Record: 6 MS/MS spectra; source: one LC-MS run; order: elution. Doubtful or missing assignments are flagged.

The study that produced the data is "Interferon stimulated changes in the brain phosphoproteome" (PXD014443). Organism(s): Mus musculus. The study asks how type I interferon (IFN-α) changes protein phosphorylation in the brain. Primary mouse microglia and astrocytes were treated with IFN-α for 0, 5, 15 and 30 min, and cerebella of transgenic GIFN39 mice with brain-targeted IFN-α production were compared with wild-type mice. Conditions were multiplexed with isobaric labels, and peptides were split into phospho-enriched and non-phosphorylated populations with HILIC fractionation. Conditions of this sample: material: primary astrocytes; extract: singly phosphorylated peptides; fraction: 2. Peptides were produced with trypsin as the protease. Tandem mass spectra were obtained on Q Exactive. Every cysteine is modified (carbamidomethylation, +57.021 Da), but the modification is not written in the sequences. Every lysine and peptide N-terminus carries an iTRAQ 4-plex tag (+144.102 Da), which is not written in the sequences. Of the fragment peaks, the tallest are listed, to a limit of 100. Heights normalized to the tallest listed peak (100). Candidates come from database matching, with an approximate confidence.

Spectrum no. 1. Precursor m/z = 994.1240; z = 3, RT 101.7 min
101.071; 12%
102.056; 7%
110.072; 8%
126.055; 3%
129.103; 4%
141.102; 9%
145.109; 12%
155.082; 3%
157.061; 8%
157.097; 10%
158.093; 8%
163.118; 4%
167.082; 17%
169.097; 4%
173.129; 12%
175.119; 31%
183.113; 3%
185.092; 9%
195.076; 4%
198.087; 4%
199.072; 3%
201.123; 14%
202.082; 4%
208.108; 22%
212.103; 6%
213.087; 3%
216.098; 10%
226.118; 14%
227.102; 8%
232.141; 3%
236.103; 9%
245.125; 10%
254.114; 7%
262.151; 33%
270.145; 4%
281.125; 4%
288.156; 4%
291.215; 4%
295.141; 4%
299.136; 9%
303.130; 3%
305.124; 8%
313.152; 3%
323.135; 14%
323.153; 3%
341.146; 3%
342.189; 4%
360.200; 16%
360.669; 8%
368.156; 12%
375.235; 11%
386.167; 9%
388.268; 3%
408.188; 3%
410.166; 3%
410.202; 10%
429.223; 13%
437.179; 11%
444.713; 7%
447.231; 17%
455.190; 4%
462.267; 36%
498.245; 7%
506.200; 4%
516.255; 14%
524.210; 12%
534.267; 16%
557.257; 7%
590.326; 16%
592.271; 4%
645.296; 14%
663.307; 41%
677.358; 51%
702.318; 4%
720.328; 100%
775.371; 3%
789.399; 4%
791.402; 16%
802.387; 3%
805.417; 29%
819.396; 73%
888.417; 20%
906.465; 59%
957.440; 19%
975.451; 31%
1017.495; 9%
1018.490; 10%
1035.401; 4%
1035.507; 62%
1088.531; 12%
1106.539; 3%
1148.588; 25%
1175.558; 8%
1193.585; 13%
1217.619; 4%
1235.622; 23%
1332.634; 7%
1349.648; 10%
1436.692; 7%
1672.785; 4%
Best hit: SQSSEGVSSLSSS[Phospho]PSNSLETQSQSLSR
Confidence: low, 60%
Runners-up: SQSSEGVS[Phospho]SLSSSPSNSLETQSQSLSR, very low, 15%; SQSSEGVSSLSS[Phospho]SPSNSLETQSQSLSR, very low, 15%
Fragment annotation, assuming the first:
m/z 720.328: b6
m/z 819.396: b7
m/z 1035.507: y9
m/z 906.465: y8
m/z 677.358: y6
m/z 663.307: b5
m/z 462.267: y4
m/z 262.151: y2
m/z 975.451: b9-H2O
m/z 175.119: y1
m/z 805.417: y7
m/z 1148.588: y10
m/z 1235.622: y11
m/z 888.417: b8-H2O
m/z 447.231: b3
m/z 167.082: int(PS-H2O)
m/z 360.200: b2
m/z 590.326: y5
m/z 534.267: b4
m/z 791.402: a7
m/z 516.255: b4-H2O
m/z 645.296: b5-H2O
m/z 201.123: int(SL)
m/z 429.223: b3-H2O
m/z 1193.585: b11
m/z 145.109: cleaved tag
m/z 1088.531: b10-H2O
m/z 173.129: int(SL-CO)
m/z 101.071: immonium Q
m/z 375.235: y3
m/z 245.125: y2-NH3
m/z 157.097: int(GV)
m/z 1018.490: y9-H2O isotope
m/z 216.098: int(QS)
m/z 185.092: int(PS)
m/z 1017.495: y9-H2O
m/z 299.136: int(PSN)
m/z 386.167: int(PSNS)
m/z 158.093: y1-NH3
m/z 1175.558: b11-H2O
m/z 1332.634: y12-NH3
m/z 102.056: immonium E
m/z 1436.692: y13
m/z 270.145: int(SSL-H2O)
m/z 288.156: int(SSL)
m/z 342.189: b2-H2O
m/z 702.318: b6-H2O
m/z 1217.619: y11-H2O
m/z 202.082: int(SN)
m/z 281.125: int(PSN-H2O)
m/z 129.103: int(GV-CO)
m/z 198.087: int(QS-H2O)
m/z 183.113: int(SL-H2O)
m/z 1106.539: b10
m/z 232.141: b1
m/z 303.130: int(QSS)

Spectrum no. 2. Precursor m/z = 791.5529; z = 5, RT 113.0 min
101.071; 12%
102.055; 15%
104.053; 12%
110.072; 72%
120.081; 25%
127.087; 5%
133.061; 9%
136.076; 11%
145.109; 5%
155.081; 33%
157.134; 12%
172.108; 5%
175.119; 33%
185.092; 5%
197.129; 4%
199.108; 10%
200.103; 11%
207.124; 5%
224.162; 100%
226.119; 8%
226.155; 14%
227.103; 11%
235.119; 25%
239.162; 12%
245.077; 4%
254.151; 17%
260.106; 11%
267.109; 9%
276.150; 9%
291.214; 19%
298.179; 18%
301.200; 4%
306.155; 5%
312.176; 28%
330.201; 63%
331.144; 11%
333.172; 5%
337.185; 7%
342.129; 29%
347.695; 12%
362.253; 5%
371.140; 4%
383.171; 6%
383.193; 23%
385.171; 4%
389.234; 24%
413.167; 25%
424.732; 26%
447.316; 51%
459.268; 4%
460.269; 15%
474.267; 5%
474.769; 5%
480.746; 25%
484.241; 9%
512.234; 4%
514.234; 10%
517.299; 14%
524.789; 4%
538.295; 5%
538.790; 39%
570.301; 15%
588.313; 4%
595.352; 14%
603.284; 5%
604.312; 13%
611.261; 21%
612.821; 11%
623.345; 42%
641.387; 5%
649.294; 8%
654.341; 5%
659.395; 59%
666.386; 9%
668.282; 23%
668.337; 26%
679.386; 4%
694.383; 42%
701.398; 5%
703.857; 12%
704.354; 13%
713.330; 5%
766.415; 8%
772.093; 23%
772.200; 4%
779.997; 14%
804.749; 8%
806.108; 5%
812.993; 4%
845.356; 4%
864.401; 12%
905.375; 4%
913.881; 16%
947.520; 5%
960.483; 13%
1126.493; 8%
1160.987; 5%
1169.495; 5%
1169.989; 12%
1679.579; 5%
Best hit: MLPHAPGVQMQAIPEDAVHEDS[Phospho]GDEDGEDPDKR
Confidence: high, 90%
Calculated monoisotopic mass: 3952.7488 Da
Explained intensity: 64%
Species: Mus musculus
Residues whose order the peaks leave open: P3-H4, P6-G7, M10-D26, G27-D29, P30-D31
Fragment annotation:
m/z 224.162: y2 2+
m/z 110.072: immonium H
m/z 330.201: y4 2+
m/z 659.395: y4
m/z 447.316: y2
m/z 694.383: b5
m/z 623.345: b4
m/z 155.081: int(PG)
m/z 175.119: y1
m/z 342.129: int(PED)
m/z 312.176: b4 2+
m/z 424.732: b7 2+
m/z 480.746: y7 2+
m/z 413.167: int(PEDA)
m/z 235.119: int(PH)
m/z 389.234: b2
m/z 254.151: int(PGV)
m/z 913.881: y15-H3PO4 2+
m/z 102.055: immonium E
m/z 595.352: a4
m/z 960.483: y7
m/z 101.071: immonium Q
m/z 104.053: immonium M
m/z 1169.989: y20-H3PO4 2+ isotope
m/z 347.695: b5 2+
m/z 331.144: int(MQA)
m/z 227.103: int(PE)
m/z 200.103: int(QA)
m/z 260.106: int(QM)
m/z 199.108: int(PE-CO)
m/z 267.109: int(HE)
m/z 666.386: a5
m/z 276.150: b1
m/z 649.294: int(PEDAVH)
m/z 226.119: int(APG)
m/z 474.769: b8 2+ isotope
m/z 145.109: cleaved tag
m/z 947.520: b8
m/z 207.124: int(PH-CO)
m/z 474.267: b8 2+
m/z 1169.495: y20-H3PO4 2+
m/z 538.295: b9 2+
m/z 172.108: int(QA-CO)
m/z 641.387: y4-H2O
m/z 306.155: int(PHA)
m/z 127.087: int(PG-CO)
m/z 512.234: int(PEDAV)
m/z 245.077: int(ED)
m/z 845.356: y14-H3PO4 2+

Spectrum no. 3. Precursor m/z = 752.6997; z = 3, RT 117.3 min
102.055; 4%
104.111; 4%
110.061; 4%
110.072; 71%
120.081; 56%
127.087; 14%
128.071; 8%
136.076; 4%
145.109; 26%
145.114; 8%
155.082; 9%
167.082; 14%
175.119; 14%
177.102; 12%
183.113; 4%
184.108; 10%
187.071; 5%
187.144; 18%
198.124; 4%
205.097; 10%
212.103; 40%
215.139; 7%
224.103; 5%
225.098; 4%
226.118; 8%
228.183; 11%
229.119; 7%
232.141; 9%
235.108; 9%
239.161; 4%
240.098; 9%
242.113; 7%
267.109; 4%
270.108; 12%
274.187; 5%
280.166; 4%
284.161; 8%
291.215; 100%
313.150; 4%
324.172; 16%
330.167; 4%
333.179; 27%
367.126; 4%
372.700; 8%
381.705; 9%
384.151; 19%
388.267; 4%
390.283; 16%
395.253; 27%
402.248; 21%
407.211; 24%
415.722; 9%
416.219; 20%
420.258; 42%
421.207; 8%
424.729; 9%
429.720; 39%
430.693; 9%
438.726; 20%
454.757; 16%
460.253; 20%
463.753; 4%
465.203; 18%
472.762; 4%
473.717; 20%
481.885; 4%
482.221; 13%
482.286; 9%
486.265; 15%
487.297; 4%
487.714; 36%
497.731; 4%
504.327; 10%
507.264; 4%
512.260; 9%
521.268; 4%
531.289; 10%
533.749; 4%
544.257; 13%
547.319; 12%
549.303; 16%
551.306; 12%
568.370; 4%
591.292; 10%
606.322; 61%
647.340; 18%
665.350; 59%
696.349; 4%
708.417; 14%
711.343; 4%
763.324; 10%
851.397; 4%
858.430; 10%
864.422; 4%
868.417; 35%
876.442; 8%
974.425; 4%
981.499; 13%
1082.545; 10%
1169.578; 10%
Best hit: LHSS[Phospho]NPNLSTLDFGEEK
Confidence: high, 95%
Calculated monoisotopic mass: 2255.0715 Da
Explained intensity: 59%
Residues whose order the peaks leave open: L1-H2, S4-N5, D12-F13
Fragment annotation:
m/z 291.215: y1
m/z 110.072: immonium H
m/z 606.322: y4
m/z 665.350: b5-H3PO4
m/z 120.081: immonium F
m/z 420.258: y2
m/z 212.103: int(NP)
m/z 487.714: b7 2+
m/z 868.417: y6
m/z 395.253: b2
m/z 333.179: b5-H3PO4 2+
m/z 145.109: cleaved tag
m/z 402.248: y2-H2O
m/z 438.726: b7-H3PO4 2+
m/z 187.144: int(TL-CO)
m/z 549.303: y3
m/z 981.499: y7
m/z 544.257: b8 2+
m/z 551.306: b4-H3PO4
m/z 177.102: int(FG-CO)
m/z 763.324: b5
m/z 205.097: int(FG)
m/z 531.289: y3-H2O
m/z 1169.578: y9
m/z 184.108: int(NP-CO)
m/z 1082.545: y8
m/z 482.286: b3
m/z 430.693: b6 2+
m/z 381.705: b6-H3PO4 2+
m/z 876.442: b7-H3PO4
m/z 229.119: int(LD)
m/z 215.139: int(TL)
m/z 274.187: y1-NH3
m/z 187.071: int(GE)
m/z 102.055: immonium E
m/z 330.167: int(TLD)
m/z 225.098: int(HS)
m/z 974.425: b7
m/z 851.397: y6-NH3

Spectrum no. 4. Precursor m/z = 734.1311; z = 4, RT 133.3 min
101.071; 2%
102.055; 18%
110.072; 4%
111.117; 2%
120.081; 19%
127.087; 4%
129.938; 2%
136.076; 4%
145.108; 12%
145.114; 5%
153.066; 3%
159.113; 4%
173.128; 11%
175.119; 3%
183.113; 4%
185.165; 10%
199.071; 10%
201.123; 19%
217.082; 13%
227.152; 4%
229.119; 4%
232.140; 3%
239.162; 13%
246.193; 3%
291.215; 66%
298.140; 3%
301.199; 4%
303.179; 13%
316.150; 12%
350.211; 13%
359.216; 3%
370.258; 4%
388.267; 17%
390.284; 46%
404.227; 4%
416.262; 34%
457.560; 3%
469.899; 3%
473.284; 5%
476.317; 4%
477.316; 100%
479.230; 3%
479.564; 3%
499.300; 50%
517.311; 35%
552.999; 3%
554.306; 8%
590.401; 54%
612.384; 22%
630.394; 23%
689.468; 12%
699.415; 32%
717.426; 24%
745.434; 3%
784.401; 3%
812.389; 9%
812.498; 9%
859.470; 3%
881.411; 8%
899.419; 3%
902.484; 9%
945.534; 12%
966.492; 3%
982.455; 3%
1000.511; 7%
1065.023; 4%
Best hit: SALTLSLDSS[Phospho]PKSDEESEVISVK
Confidence: low, 55%
Runners-up: SALTLSLDSSPKSDEES[Phospho]EVISVK, very low, 25%; SALTLSLDSSPKS[Phospho]DEESEVISVK, very low, 15%
Species: Mus musculus
Fragment annotation, assuming the first:
m/z 477.316: y3
m/z 291.215: y1
m/z 590.401: y4
m/z 499.300: b4-H2O
m/z 390.284: y2
m/z 517.311: b4
m/z 416.262: b3
m/z 699.415: b6-H2O
m/z 717.426: b6
m/z 630.394: b5
m/z 612.384: b5-H2O
m/z 201.123: int(LS)
m/z 102.055: immonium E
m/z 388.267: a3
m/z 303.179: b2
m/z 217.082: int(ES)
m/z 239.162: y3 2+
m/z 145.108: cleaved tag
m/z 689.468: y5
m/z 316.150: int(SLD)
m/z 945.534: b8
m/z 173.128: int(LS-CO)
m/z 199.071: int(ES-H2O)
m/z 812.498: b7-H2O
m/z 902.484: y14-H3PO4 2+
m/z 183.113: int(LS-H2O)
m/z 370.258: int(PK)
m/z 229.119: int(LD)
m/z 232.140: b1
m/z 298.140: int(SLD-H2O)

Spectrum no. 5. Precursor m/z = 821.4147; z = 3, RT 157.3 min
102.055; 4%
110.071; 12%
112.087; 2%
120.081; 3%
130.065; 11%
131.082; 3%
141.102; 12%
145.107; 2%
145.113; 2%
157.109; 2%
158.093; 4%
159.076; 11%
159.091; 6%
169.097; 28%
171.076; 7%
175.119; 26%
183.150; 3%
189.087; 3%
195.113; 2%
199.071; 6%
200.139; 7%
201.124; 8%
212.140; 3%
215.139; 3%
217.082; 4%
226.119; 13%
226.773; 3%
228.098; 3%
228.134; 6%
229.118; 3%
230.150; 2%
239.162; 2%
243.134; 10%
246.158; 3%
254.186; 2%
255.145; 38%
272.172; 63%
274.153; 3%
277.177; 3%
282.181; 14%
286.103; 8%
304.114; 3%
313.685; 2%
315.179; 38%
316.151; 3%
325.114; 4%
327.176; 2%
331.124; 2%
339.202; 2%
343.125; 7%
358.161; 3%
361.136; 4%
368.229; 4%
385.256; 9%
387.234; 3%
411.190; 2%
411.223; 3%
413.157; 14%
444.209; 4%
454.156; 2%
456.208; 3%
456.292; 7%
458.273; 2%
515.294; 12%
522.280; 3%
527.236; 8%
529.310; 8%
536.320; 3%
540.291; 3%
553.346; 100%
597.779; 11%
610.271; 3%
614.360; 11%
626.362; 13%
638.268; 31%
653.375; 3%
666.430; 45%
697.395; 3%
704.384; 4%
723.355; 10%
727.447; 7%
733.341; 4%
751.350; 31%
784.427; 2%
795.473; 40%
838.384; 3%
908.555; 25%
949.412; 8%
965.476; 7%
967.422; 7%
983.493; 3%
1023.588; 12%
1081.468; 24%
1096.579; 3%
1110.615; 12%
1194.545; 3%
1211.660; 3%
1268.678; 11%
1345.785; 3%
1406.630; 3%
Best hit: TS[Phospho]PQLSENLGTSDLELPAIPR
Confidence: very high, 99%
Calculated monoisotopic mass: 2461.2223 Da
Explained intensity: 81%
Species: Mus musculus
Residues whose order the peaks leave open: P3-Q4
Fragment annotation:
m/z 553.346: y5
m/z 272.172: y2
m/z 666.430: y6
m/z 795.473: y7
m/z 315.179: b2-H3PO4
m/z 255.145: y2-NH3
m/z 751.350: b5
m/z 638.268: b4
m/z 169.097: int(PA)
m/z 175.119: y1
m/z 908.555: y8
m/z 1081.468: b8
m/z 413.157: b2
m/z 282.181: int(LPA)
m/z 226.119: int(PQ)
m/z 141.102: int(PA-CO)
m/z 1023.588: y9
m/z 1110.615: y10
m/z 159.076: int(GT)
m/z 1268.678: y12
m/z 243.134: int(LE)
m/z 723.355: a5
m/z 385.256: y3
m/z 286.103: int(TSD-H2O)
m/z 949.412: b7-H2O
m/z 201.124: int(LS)
m/z 171.076: int(TS-H2O)
m/z 456.292: y4
m/z 200.139: int(NL-CO)
m/z 967.422: b7
m/z 199.071: int(SE-H2O)
m/z 228.134: int(NL)
m/z 217.082: int(SE)
m/z 102.055: immonium E
m/z 368.229: y3-NH3
m/z 158.093: y1-NH3
m/z 733.341: b5-H2O
m/z 444.209: int(LSEN)
m/z 361.136: int(GTSD)
m/z 277.177: y5 2+
m/z 189.087: int(TS)
m/z 131.082: int(GT-CO)
m/z 1194.545: b9
m/z 653.375: b5-H3PO4
m/z 540.291: b4-H3PO4
m/z 536.320: y5-NH3
m/z 983.493: b8-H3PO4
m/z 304.114: int(TSD)
m/z 358.161: int(DLE)
m/z 229.118: int(DL)
m/z 316.151: int(SDL)
m/z 610.271: a4
m/z 1211.660: y11
m/z 411.223: int(ELPA)
m/z 246.158: b1
m/z 1096.579: b9-H3PO4
m/z 215.139: int(LE-CO)
m/z 838.384: b6
m/z 157.109: y1-H2O
m/z 112.087: immonium R-NH3
m/z 339.202: int(PQL)
m/z 331.124: int(SEN)

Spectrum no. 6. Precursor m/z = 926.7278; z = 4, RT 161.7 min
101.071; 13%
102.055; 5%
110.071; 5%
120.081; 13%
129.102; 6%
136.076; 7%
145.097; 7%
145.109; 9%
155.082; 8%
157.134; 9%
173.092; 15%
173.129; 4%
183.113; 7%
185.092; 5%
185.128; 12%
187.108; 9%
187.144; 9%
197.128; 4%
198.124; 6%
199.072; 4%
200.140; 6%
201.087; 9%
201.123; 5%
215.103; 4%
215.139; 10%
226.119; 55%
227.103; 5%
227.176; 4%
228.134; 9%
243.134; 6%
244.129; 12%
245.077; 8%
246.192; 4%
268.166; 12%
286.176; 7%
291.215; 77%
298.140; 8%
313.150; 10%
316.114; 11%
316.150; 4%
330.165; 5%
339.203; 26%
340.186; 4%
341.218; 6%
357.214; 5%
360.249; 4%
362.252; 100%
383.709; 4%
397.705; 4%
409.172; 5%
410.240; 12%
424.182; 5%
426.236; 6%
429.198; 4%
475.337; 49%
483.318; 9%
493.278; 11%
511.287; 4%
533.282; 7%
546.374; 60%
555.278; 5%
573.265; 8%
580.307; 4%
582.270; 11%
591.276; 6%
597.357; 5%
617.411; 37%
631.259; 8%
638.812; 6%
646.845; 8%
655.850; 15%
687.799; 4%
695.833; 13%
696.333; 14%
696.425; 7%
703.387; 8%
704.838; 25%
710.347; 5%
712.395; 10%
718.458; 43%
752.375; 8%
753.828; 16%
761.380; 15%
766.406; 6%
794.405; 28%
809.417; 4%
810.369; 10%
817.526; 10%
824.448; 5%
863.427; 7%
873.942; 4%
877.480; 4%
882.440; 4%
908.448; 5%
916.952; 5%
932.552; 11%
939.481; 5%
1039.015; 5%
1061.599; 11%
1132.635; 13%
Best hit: RLS[Phospho]NVS[Phospho]SSGSINLLESPQLATLAEDVTAALAK
Confidence: very low, 30%
Runners-up: RLS[Phospho]NVSSSGS[Phospho]INLLESPQLATLAEDVTAALAK, very low, 25%; RLS[Phospho]NVSSS[Phospho]GSINLLESPQLATLAEDVTAALAK, very low, 20%; RLS[Phospho]NVSS[Phospho]SGSINLLESPQLATLAEDVTAALAK, very low, 20%
Species: Mus musculus
Fragment annotation, assuming the first:
m/z 362.252: y2
m/z 291.215: y1
m/z 546.374: y4
m/z 226.119: int(PQ)
m/z 475.337: y3
m/z 718.458: y6
m/z 617.411: y5
m/z 794.405: b5
m/z 339.203: int(PQL)
m/z 704.838: b12-H3PO4 2+
m/z 753.828: b12 2+
m/z 173.092: int(AT)
m/z 761.380: b13-H3PO4 2+
m/z 1132.635: y10
m/z 101.071: immonium Q
m/z 268.166: int(LAT-H2O)
m/z 185.128: int(LA)
m/z 410.240: int(PQLA)
m/z 244.129: int(TAA)
m/z 316.114: int(AED)
m/z 932.552: y8
m/z 1061.599: y9
m/z 215.139: int(TL)
m/z 810.369: b13 2+
m/z 817.526: y7
m/z 313.150: int(SPQ)
m/z 157.134: int(LA-CO)
m/z 187.144: int(TL-CO)
m/z 228.134: int(IN)
m/z 145.109: cleaved tag
m/z 483.318: b3-H3PO4
m/z 201.087: int(AE)
m/z 187.108: int(DV-CO)
m/z 245.077: int(ED)
m/z 155.082: int(AT-H2O)
m/z 631.259: b10-H2O 2+
m/z 298.140: int(DVT-H2O)
m/z 183.113: int(SI-H2O)
m/z 145.097: int(AT-CO)
m/z 696.425: b5-H3PO4
m/z 286.176: int(LAT)
m/z 863.427: b6-H3PO4
m/z 198.124: int(PQ-CO)
m/z 341.218: int(INL)
m/z 426.236: int(SPQL)
m/z 243.134: int(LE)
m/z 200.140: int(IN-CO)
m/z 591.276: b10-H3PO4 2+
m/z 766.406: a5
m/z 357.214: int(ATLA)
m/z 102.055: immonium E
m/z 330.165: int(LES)
m/z 201.123: int(SI)
m/z 185.092: int(SP)
m/z 597.357: b4-H3PO4
m/z 397.705: b5 2+
m/z 227.176: int(LL)
m/z 882.440: b15-H3PO4 2+
m/z 173.129: int(SI-CO)
m/z 197.128: int(TL-H2O)
m/z 429.198: int(LAED)
m/z 316.150: int(DVT)
m/z 687.799: b11-H2O 2+
m/z 511.287: int(PQLAT)
m/z 215.103: int(DV)